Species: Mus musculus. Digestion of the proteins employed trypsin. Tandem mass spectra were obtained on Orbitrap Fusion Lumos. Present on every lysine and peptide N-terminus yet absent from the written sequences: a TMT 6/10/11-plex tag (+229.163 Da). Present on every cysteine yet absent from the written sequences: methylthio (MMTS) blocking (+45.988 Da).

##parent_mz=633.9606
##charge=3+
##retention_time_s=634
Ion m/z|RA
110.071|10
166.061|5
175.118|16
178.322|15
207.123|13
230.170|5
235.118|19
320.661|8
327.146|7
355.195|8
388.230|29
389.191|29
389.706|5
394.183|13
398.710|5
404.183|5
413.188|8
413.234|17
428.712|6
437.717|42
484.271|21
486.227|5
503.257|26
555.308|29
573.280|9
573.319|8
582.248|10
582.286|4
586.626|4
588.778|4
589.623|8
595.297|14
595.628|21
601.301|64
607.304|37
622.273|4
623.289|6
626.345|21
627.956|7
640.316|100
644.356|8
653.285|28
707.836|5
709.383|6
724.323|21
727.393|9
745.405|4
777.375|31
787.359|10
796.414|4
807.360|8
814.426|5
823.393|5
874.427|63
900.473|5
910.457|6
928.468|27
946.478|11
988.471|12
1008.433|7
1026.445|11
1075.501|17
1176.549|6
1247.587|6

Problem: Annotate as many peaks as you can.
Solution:
* 175.118 = y1
* 388.230 = y3
* 503.257 = y4
* 640.316 = y5
* 320.661 = y5^2
* 777.375 = y6
* 389.191 = y6^2
* 874.427 = y7
* 437.717 = y7^2
* 988.471 = y8
* 1075.501 = y9
* 1176.549 = y10
* 588.778 = y10^2
* 1247.587 = y11
* 582.248 = b4
* 653.285 = b5
* 724.323 = b6
* 1026.445 = b9
* 486.227 = y4-NH3
* 623.289 = y5-NH3
* 428.712 = y7-H2O^2
* 413.234 = b3-H3PO4
* 484.271 = b4-H3PO4
* 555.308 = b5-H3PO4
* 626.345 = b6-H3PO4
* 727.393 = b7-H3PO4
* 814.426 = b8-H3PO4
* 928.468 = b9-H3PO4
* 1008.433 = b9-H2O
* 622.273 = b11-NH3^2
* 707.836 = b13-H3PO4^2
* 601.301 = prec-H3PO4^3
* 627.956 = prec-H2O^3
* 207.123 = internal PH-CO
* 235.118 = internal PH
* 110.071 = immonium H
* 230.170 = cleaved tag

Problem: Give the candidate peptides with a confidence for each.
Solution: GGS[Phospho]AAATSNPHHDNVR
Confidence in the match: confident